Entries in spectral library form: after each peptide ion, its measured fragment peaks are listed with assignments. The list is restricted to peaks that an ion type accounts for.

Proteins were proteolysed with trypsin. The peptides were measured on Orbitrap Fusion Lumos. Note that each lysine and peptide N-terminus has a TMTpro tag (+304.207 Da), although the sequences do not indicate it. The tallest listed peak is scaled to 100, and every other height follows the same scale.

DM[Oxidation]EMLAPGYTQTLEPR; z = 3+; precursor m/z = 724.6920
136.075,7% (immonium Y)
155.081,13% (internal PG)
255.144,4% (y(2)-NH3)
272.171,40% (y(2))
305.214,3% (whole tag)
318.144,8% (internal PGY)
401.213,8% (y(3))
419.191,4% (internal PGYT)
420.240,12% (b(1))
514.297,9% (y(4))
547.250,2% (internal PGYTQ)
567.276,12% (b(2))
581.297,16% (y(10)²⁺)
581.797,17% (y(10)²⁺+i)
615.345,15% (y(5))
632.322,12% (b(3)-CH4SO)
668.323,4% (a(3))
696.318,100% (b(3))
726.377,4% (y(6)-NH3)
743.402,11% (y(6))
763.357,13% (b(4)-CH4SO)
799.365,7% (a(4))
827.356,56% (b(4))
844.450,21% (y(7))
876.440,11% (b(5)-CH4SO)
912.447,6% (a(5))
940.442,22% (b(5))
947.477,13% (b(6)-CH4SO)
1007.513,9% (y(8))
1011.479,21% (b(6))
1046.523,4% (y(9)-H2O)
1064.534,22% (y(9))
1161.586,72% (y(10))
1232.624,10% (y(11))
Certainty: 99%